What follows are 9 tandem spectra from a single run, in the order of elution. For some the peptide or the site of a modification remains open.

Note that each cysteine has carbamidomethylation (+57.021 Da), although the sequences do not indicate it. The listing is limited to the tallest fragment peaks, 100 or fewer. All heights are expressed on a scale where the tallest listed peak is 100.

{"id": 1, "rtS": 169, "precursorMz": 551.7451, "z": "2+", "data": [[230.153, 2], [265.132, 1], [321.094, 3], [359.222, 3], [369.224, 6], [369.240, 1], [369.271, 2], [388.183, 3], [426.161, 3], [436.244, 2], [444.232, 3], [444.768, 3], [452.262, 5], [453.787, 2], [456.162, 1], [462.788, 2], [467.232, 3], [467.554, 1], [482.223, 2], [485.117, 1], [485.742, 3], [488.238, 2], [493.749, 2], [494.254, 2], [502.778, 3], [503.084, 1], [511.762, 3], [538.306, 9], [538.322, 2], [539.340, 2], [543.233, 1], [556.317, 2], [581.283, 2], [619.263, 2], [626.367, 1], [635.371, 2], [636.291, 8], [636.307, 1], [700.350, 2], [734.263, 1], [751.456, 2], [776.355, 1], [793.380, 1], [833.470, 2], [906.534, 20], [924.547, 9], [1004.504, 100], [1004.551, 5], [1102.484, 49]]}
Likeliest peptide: TKS[Phospho]RT[Phospho]PPR
Estimated confidence: likely
Not ruled out: T[Phospho]KSRT[Phospho]PPR, long shot; T[Phospho]KS[Phospho]RTPPR, long shot
The doubt is over which residue is modified.
Protein's organism: Homo sapiens
Neutral mass: 1101.476 Da
Annotation (best match): 369.224: y_3 | 230.153: b_2 | 734.263: b_5 | 452.262: y_4-H3PO4 | 388.183: y_6-H3PO4++ | 636.291: b_5-H3PO4 | 543.233: p-NH3++ | 1102.484: p

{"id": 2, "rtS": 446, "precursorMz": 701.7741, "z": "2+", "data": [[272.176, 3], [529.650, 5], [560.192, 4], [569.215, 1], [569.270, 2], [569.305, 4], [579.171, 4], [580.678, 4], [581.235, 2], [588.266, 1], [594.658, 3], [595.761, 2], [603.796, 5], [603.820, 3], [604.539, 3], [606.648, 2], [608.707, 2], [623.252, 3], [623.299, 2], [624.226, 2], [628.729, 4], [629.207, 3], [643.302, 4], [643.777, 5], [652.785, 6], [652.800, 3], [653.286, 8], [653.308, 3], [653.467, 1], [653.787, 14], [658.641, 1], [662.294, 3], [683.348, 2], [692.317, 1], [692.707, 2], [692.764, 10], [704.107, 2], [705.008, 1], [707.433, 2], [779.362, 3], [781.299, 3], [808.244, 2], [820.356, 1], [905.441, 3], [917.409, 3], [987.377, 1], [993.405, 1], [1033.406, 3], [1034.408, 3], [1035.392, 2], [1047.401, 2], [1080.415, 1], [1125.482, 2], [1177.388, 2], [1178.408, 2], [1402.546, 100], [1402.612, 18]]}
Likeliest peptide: KPSGDS[Phospho]QPSS[Phospho]PR
Estimated confidence: toss-up
Not ruled out: KPS[Phospho]GDSQPSS[Phospho]PR, long shot; KPSGDS[Phospho]QPS[Phospho]SPR, long shot
The doubt is over which residue is modified.
Protein's organism: Homo sapiens
Neutral mass: 1401.534 Da
Annotation (best match): 272.176: y_2 | 623.252: y_5 | 1177.388: y_10 | 580.678: y_10-NH3++ | 628.729: y_11-H2O++ | 629.207: y_11-NH3++ | 779.362: b_8-H3PO4 | 1033.406: b_10-H3PO4 | 652.785: p-H3PO4++ | 692.764: p-H2O++ | 1402.546: p | 653.286: p-H3PO4++ iso1 | 1034.408: b_10-H3PO4 iso1

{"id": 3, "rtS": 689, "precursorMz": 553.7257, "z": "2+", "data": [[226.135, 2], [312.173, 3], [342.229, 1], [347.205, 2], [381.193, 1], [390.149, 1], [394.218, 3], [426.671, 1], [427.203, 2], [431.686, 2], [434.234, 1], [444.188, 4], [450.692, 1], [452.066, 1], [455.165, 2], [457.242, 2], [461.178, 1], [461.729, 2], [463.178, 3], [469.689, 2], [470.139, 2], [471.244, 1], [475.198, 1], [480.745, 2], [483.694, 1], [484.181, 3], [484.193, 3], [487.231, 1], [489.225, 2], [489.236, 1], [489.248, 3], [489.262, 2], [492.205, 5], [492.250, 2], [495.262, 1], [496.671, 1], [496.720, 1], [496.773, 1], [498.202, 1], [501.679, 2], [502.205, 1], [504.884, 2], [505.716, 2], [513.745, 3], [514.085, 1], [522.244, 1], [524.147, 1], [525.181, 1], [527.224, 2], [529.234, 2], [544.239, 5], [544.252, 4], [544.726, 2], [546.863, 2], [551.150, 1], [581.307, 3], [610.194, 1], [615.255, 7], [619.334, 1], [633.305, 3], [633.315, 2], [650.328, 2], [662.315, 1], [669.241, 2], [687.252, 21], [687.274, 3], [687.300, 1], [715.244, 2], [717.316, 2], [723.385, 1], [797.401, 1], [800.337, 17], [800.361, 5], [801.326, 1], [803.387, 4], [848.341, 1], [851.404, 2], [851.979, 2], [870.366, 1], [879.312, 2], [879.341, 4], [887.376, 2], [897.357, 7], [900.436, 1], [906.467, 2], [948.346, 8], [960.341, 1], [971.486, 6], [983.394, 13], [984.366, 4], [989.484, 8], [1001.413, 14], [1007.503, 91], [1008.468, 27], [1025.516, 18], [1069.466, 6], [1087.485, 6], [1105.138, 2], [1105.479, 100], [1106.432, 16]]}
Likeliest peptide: RAPS[Phospho]PGAY[Phospho]K
Estimated confidence: very likely
Not ruled out: none
Molecular formula: C42H69N13O18P2
Intensity explained: 5%
Protein's organism: Homo sapiens
Neutral mass: 1105.437 Da
Residues whose order the peaks leave open: R1-A2, P3-S4, P5-G6
Annotation: 390.149: y_2 | 461.178: y_3 | 615.255: y_5 | 879.312: y_7 | 492.205: b_4 | 717.316: b_7 | 960.341: b_8 | 394.218: b_4-H3PO4 | 619.334: b_7-H3PO4 | 431.686: b_8-H3PO4++ | 544.726: p-H2O++

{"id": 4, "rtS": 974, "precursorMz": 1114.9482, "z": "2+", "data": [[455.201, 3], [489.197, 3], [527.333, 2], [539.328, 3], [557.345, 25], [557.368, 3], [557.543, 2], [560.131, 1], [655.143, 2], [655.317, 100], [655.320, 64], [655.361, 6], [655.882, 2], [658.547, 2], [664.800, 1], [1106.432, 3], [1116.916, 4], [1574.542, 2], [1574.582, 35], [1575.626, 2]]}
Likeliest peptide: DGAGSPGLSEDCSESQQT[Phospho]PAR
Estimated confidence: long shot
Not ruled out: DGAGSPGLSEDCSES[Phospho]QQTPAR, long shot; DGAGSPGLSEDCS[Phospho]ESQQTPAR, long shot
The doubt is over which residue is modified.
Neutral mass: 2227.882 Da
Annotation (best match): 1574.582: y_13 | 655.317: b_8 | 1106.432: p-NH3++

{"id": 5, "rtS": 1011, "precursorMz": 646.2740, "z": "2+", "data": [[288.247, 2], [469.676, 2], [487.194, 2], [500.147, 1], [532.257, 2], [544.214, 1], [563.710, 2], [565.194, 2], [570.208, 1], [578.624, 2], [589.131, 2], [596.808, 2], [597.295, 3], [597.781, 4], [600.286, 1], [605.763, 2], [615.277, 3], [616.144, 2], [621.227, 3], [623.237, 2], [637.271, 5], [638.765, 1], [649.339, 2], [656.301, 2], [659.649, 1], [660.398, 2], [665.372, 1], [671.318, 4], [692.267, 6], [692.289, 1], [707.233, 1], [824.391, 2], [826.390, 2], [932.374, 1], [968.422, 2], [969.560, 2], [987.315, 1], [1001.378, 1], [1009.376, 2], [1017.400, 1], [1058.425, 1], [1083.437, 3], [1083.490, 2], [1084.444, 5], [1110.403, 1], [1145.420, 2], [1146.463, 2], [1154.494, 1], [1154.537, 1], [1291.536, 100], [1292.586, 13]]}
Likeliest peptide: HADYIASY[Phospho]GSK
Estimated confidence: very likely
Not ruled out: none
Molecular formula: C54H79N14O21P
Intensity explained: 61%
Protein's organism: Homo sapiens
Neutral mass: 1290.533 Da
Residues whose order the peaks leave open: S7-Y8, G9-S10
Annotation: 621.227: y_5 | 692.267: y_6 | 968.422: y_8 | 1083.437: y_9 | 1154.494: y_10 | 487.194: b_4 | 600.286: b_5 | 671.318: b_6 | 1001.378: b_8 | 1145.420: b_10 | 637.271: p-H2O++ | 1291.536: p

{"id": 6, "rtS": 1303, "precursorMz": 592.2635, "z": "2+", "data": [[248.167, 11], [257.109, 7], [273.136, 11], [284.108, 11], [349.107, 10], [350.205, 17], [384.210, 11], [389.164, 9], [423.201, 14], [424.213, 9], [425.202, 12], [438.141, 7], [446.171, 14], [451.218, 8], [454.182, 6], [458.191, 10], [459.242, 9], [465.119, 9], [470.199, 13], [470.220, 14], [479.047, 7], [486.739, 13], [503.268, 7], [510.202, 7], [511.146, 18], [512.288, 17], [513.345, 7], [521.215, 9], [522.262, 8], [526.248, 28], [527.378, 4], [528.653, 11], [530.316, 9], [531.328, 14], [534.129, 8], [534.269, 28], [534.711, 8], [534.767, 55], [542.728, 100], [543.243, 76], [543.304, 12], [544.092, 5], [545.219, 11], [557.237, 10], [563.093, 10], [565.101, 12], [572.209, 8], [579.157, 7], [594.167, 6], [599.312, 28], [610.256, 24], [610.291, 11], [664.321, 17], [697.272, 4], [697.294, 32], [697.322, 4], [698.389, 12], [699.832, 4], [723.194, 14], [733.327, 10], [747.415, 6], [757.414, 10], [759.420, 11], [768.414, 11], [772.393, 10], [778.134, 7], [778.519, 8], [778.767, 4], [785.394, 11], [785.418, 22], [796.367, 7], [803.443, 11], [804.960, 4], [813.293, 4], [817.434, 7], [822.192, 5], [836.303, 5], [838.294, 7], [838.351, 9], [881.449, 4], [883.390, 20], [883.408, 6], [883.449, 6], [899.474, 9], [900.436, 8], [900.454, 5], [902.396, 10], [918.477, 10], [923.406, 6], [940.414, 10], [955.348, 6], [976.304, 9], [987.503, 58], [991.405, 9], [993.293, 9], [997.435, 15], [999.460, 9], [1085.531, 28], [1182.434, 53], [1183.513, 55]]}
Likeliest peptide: WNSVSPAS[Phospho]AGK
Estimated confidence: near certain
Not ruled out: none
Molecular formula: C48H75N14O19P
Intensity explained: 21%
Protein's organism: Homo sapiens
Neutral mass: 1182.512 Da
Residues whose order the peaks leave open: A7-K11
Annotation: 257.109: y_5++ | 610.256: y_6 | 697.294: y_7 | 796.367: y_8 | 883.390: y_9 | 997.435: y_10 | 512.288: y_6-H3PO4 | 599.312: y_7-H3PO4 | 698.389: y_8-H3PO4 | 785.418: y_9-H3PO4 | 899.474: y_10-H3PO4 | 284.108: b_2-NH3 | 470.199: b_4-NH3 | 557.237: b_5-NH3 | 273.136: a_2 | 1183.513: p

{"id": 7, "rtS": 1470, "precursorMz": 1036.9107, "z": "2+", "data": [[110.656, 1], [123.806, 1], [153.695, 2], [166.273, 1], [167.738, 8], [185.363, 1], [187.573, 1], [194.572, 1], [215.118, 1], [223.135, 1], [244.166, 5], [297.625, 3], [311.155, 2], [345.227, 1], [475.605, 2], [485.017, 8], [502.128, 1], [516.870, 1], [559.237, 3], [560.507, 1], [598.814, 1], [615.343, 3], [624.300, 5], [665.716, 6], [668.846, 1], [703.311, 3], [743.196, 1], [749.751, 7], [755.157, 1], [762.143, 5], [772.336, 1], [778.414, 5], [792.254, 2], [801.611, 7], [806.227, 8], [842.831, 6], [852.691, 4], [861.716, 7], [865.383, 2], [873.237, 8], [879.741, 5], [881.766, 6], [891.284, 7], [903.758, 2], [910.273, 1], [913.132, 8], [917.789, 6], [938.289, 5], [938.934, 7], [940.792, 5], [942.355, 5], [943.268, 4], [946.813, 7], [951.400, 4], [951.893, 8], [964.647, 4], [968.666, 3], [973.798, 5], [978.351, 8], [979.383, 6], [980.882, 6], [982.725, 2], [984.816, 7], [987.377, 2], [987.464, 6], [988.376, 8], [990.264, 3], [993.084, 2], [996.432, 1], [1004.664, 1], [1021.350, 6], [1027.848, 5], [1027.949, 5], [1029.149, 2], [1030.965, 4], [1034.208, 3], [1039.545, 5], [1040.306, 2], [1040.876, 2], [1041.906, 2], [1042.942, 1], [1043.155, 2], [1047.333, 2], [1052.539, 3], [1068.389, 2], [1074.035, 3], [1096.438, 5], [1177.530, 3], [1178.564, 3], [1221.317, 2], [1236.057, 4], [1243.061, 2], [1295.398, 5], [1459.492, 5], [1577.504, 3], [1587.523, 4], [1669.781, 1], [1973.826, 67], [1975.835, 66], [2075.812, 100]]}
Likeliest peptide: T[Phospho]ASETRSEGS[Phospho]EYEEIPK
Estimated confidence: toss-up
Not ruled out: T[Phospho]ASETRSEGSEY[Phospho]EEIPK, long shot; TASETRS[Phospho]EGS[Phospho]EYEEIPK, long shot; TASETRS[Phospho]EGSEY[Phospho]EEIPK, long shot
The doubt is over which residue is modified.
Neutral mass: 2071.807 Da
Annotation (best match): 244.166: y_2 | 615.343: y_5 | 942.355: b_8 | 1295.398: b_11 | 1587.523: b_13 | 1068.389: b_10-H3PO4

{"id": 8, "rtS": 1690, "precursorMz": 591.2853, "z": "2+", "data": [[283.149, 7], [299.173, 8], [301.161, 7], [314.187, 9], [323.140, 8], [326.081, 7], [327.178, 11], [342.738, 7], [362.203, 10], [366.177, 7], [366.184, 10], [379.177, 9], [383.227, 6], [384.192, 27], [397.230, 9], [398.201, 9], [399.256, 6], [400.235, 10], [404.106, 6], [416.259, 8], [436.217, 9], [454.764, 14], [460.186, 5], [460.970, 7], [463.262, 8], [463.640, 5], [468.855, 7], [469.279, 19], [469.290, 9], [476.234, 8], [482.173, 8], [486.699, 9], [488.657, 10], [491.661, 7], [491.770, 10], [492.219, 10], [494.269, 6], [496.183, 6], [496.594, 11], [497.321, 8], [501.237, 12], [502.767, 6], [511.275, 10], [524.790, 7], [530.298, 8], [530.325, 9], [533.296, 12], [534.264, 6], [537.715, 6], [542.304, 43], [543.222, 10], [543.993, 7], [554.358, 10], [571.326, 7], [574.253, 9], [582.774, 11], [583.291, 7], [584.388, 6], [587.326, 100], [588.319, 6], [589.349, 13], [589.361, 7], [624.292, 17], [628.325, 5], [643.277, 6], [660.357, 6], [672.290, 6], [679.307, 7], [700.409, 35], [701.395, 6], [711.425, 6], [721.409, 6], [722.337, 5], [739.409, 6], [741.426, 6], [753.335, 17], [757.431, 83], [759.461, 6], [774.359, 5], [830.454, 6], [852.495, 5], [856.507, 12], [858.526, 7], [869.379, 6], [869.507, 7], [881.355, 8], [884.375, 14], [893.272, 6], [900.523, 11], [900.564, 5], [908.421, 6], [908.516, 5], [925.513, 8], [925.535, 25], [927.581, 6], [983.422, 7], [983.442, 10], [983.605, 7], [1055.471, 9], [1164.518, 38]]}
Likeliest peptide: TGS[Phospho]VGIGNLQR
Estimated confidence: likely
Not ruled out: T[Phospho]GSVGIGNLQR, long shot
The doubt is over which residue is modified.
Protein's organism: Homo sapiens
Neutral mass: 1180.556 Da
Annotation (best match): 416.259: y_3 | 530.298: y_4 | 587.326: y_5 | 700.409: y_6 | 757.431: y_7 | 856.507: y_8 | 326.081: b_3 | 482.173: b_5 | 925.513: y_9-H3PO4 | 463.262: y_9-H3PO4++ | 491.770: y_10-H3PO4++ | 384.192: b_5-H3PO4 | 542.304: p-H3PO4++ | 582.774: p-NH3++

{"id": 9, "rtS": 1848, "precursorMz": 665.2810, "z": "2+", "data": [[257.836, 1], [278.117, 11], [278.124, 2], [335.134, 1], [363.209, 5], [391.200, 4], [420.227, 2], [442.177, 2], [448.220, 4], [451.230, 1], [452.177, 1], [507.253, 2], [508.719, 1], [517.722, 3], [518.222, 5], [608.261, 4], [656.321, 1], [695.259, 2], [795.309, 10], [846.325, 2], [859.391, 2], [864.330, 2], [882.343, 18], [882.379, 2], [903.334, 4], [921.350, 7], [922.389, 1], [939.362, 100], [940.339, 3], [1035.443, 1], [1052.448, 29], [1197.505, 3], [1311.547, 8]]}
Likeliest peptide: GGYIGSTY[Phospho]FER
Estimated confidence: near certain
Not ruled out: none
Molecular formula: C57H81N14O21P
Intensity explained: 81%
Protein's organism: Homo sapiens
Neutral mass: 1328.547 Da
Residues whose order the peaks leave open: T7-Y8, F9-R11
Annotation: 451.230: y_3 | 795.309: y_5 | 882.343: y_6 | 939.362: y_7 | 1052.448: y_8 | 608.261: y_9++ | 278.117: b_3 | 391.200: b_4 | 448.220: b_5 | 864.330: y_6-H2O | 921.350: y_7-H2O | 517.722: y_8-H2O++ | 1197.505: y_9-H2O | 420.227: a_5

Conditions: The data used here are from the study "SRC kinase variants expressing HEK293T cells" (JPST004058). Sample species: Homo sapiens. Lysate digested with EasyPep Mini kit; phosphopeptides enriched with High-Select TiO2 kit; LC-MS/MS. The digest was prepared with trypsin.